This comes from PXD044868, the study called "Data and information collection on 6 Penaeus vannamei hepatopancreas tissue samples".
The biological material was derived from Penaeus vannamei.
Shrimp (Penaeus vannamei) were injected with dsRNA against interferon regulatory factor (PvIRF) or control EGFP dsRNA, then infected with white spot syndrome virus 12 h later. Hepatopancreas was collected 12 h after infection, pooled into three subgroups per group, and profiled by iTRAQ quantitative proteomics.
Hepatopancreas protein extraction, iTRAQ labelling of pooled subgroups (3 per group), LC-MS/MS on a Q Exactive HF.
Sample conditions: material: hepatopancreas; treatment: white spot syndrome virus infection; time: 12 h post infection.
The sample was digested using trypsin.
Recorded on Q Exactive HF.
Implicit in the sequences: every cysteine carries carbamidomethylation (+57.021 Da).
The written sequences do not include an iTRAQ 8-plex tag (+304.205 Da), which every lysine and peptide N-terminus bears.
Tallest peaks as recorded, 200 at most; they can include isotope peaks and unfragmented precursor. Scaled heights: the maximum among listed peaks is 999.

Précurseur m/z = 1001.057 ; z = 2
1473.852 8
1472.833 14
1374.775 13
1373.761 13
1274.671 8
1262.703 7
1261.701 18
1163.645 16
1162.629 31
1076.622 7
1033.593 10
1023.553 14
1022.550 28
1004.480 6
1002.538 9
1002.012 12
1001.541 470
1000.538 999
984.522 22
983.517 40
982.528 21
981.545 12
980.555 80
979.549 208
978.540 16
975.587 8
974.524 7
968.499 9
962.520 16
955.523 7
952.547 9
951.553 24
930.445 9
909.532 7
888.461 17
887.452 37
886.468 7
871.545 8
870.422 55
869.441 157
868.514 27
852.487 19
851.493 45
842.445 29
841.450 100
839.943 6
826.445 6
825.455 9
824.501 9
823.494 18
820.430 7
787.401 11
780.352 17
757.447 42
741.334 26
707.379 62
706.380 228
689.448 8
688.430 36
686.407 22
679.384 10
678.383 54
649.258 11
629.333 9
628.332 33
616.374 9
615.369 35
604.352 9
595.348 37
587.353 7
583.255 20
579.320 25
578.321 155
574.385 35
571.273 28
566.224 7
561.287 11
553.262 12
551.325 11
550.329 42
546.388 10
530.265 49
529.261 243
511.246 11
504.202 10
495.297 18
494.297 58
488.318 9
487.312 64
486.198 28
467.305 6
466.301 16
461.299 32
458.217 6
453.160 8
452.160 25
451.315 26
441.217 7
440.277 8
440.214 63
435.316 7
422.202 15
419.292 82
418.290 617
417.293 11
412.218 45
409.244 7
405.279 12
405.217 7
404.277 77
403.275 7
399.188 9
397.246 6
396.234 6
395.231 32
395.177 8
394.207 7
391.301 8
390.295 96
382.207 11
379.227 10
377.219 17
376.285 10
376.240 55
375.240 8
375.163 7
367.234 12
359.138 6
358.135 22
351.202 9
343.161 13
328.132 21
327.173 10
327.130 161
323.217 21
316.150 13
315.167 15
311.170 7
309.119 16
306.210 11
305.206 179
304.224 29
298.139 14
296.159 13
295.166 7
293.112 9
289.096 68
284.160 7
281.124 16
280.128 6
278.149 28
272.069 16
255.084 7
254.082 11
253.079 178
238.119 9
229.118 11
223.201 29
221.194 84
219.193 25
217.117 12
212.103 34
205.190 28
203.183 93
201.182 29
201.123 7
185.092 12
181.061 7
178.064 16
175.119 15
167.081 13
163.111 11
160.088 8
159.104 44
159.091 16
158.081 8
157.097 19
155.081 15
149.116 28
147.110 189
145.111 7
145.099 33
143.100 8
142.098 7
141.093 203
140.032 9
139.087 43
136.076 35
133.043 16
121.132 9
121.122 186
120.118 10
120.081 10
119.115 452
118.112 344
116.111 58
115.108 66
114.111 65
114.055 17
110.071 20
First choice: VGINYQPPTVVPGGDLA (firm)
Modifications: only the fixed ones; Bond coverage: 9 of 16; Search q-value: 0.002; Specificity: one end was not made by the enzyme; Order not shown by the fragments: P8-V10, P12-A17
Marked peaks:
114.111 → reporter ion
115.108 → reporter ion
116.111 → reporter ion
118.112 → reporter ion
119.115 → reporter ion
120.118 → reporter ion
121.122 → reporter ion
136.076 → imm(Y)
376.285 → a1
404.277 → b1
405.279 → b1 M+1
461.299 → b2
511.246 → y6-H2O
529.261 → y6
530.265 → y6 M+1
546.388 → a3
574.385 → b3
628.332 → y7
629.333 → y7 M+1
688.430 → b4
823.494 → a5
824.501 → a5 M+1
851.493 → b5
951.553 → a6
952.547 → a6 M+1
962.520 → b6-NH3
979.549 → b6
980.555 → b6 M+1
1022.550 → y11
1023.553 → y11 M+1
1076.622 → b7
1373.761 → b10
1374.775 → b10 M+1
1472.833 → b11